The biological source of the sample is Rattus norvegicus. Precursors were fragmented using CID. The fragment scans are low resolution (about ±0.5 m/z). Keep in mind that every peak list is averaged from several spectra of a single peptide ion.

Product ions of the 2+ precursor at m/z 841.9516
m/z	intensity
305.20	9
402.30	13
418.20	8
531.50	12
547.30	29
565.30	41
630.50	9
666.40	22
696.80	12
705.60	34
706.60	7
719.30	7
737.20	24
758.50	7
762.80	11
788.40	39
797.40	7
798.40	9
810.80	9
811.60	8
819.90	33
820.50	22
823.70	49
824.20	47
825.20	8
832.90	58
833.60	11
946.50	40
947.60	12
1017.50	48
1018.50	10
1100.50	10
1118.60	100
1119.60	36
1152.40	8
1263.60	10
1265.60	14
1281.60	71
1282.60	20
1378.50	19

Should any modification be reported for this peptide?
None to report.

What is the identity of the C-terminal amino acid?
Lysine, written K.

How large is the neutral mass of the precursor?
1681.889 Da, which is the difference m/z − 1.00728 multiplied by 2.

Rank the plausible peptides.
#1 TGDKYTATSQVLLSAK	0.99

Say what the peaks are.
305.20 = y3; 402.30 = b4; 418.20 = y4; 531.50 = y5; 547.30 = b5-H2O; 565.30 = b5; 630.50 = y6; 666.40 = b6; 705.60 = y13^2+; 719.30 = b7-H2O; 737.20 = b7; 758.50 = y7; 762.80 = y14^2+; 820.50 = b8-H2O; 832.90 = prec-H2O^2+; 946.50 = y9; 947.60 = y9 isotope; 1017.50 = y10; 1018.50 = y10 isotope; 1100.50 = y11-H2O; 1118.60 = y11; 1119.60 = y11 isotope; 1152.40 = b11; 1263.60 = y12-H2O; 1265.60 = b12; 1281.60 = y12; 1282.60 = y12 isotope; 1378.50 = b13